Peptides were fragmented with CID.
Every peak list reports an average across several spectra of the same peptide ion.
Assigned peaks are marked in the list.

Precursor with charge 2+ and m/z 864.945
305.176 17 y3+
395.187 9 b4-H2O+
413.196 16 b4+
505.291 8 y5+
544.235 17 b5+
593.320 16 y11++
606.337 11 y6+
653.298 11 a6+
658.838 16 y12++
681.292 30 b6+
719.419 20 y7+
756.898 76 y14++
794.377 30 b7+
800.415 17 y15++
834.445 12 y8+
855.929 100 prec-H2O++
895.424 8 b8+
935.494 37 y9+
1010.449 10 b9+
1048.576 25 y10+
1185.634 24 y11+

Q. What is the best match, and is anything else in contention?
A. ESPVMHITDLTTVSAK 0.99

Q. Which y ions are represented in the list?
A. y3, y5, y6, y7, y8, y9, y10, y11, y12, y14 and y15.

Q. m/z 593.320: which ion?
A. Peak at m/z 593.320, assigned y11++: the last 11 residues (HITDLTTVSAK), charge 2+.

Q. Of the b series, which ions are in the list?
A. b4, b5, b6, b7, b8 and b9.

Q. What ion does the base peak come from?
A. Peak m/z 855.929 -> prec-H2O++: the whole peptide after loss of water.